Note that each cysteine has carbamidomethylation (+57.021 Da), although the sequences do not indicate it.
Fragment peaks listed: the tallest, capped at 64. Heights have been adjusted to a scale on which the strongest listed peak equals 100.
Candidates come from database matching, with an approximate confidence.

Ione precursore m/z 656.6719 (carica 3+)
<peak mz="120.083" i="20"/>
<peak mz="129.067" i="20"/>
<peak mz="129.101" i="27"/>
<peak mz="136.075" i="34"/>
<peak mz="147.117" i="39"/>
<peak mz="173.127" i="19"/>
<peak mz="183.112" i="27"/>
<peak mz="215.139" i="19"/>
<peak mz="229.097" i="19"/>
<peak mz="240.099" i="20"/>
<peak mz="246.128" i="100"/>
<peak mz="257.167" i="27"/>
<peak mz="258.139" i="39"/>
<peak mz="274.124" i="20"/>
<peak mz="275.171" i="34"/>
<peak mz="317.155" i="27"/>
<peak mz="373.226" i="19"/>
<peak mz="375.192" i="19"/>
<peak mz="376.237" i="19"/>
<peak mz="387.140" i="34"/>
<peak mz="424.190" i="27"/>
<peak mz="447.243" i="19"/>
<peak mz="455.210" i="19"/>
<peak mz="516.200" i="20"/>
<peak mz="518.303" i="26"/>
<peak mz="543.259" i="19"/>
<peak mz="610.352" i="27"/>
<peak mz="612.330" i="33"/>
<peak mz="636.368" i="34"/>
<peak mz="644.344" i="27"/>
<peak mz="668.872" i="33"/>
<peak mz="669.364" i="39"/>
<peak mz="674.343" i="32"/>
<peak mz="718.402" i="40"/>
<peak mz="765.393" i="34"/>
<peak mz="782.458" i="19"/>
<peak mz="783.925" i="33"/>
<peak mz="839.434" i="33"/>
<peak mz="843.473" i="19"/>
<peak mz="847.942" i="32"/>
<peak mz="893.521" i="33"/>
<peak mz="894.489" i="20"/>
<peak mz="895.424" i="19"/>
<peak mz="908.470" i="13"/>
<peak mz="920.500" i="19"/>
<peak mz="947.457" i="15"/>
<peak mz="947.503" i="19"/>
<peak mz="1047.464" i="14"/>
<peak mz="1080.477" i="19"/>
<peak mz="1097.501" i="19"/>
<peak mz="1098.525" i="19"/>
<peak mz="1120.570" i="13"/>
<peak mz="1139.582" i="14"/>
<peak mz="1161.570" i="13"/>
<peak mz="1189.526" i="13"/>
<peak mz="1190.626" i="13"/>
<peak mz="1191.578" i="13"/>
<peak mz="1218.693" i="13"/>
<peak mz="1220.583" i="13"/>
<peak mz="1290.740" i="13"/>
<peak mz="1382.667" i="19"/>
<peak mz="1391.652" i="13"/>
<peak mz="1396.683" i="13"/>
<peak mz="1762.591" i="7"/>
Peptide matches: {"CLQETTQTLKEFLTQK": "high, 90%"}
Elemental formula: C85H142N22O29S; Theoretical neutral mass: 1967.0034 Da; Error: -4.8 ppm; Precursor neutral mass: 1966.994 Da; Order not shown by the fragments: C1-L2, E4-T5, T6-L9, K10-E11, F12-T14, Q15-K16
Fragment assignments: 275.171 y2 +QK, 636.368 y5 +FLT, 893.521 y7 +KE, 668.872 y11^2, 783.925 y13^2 +ET, 847.942 y14^2 +Q, 274.124 b2 +CL, 129.101 y1-H2O, 1218.693 y10-NH3, 839.434 y14-NH3^2, 246.128 a2, 120.083 immonium F

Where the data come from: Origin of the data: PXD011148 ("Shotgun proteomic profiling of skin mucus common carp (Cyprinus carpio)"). Origin (species): Cyprinus carpio. Sample details: material: skin mucus; treatment: Ichthyophthirius multifiliis exposure by cohabitation; time: 1 day post-exposure; group: exposed 1 day. The proteins had been digested by trypsin. Acquisition was done on TripleTOF 5600.